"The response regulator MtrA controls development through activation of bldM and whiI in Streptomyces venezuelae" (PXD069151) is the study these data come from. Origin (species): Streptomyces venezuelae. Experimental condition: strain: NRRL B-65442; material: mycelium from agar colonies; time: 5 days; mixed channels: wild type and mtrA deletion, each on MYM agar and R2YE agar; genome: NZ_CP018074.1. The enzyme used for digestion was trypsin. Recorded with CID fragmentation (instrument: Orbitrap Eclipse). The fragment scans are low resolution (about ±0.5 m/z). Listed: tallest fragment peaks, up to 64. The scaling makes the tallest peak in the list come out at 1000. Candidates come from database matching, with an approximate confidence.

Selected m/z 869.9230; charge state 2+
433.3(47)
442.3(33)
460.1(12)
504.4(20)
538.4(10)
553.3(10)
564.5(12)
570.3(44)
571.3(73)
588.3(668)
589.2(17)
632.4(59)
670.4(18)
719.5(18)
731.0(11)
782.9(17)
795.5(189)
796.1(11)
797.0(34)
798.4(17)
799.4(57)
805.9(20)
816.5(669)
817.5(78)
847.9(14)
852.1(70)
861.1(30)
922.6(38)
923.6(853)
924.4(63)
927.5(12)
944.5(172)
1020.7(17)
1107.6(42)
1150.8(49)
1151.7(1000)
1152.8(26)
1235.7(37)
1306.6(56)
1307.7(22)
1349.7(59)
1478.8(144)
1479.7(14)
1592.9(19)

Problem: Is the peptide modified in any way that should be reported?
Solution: Modified: yes (a TMTpro tag on the N-terminus).

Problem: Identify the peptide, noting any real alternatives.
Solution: (+304.21)-QAQYQPMPTENQ (99%)

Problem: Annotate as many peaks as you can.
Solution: b1 (433.3); b2 (504.4); y5-H2O (570.3); y5-NH3 (571.3); y5 (588.3); y5 13C (589.2); b3 (632.4); b4 (795.5); y7-H2O (798.4); y7-NH3 (799.4); y7 (816.5); y7 13C (817.5); prec-H2O++ (861.1); b5 (923.6); b5 13C (924.4); y8 (944.5); b6 (1020.7); y9 (1107.6); b7 (1151.7); b7 13C (1152.8); y10 (1235.7); y11 (1306.6); y11 13C (1307.7); b9 (1349.7); b10 (1478.8); b10 13C (1479.7); b11 (1592.9)

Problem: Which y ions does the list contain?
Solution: y5, y7, y8, y9, y10 and y11.

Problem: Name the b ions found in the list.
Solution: b1, b2, b3, b4, b5, b6, b7, b9, b10 and b11.

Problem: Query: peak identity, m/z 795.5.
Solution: m/z 795.5 is labelled b4, which refers to the first 4 residues (QAQY), charge 1+.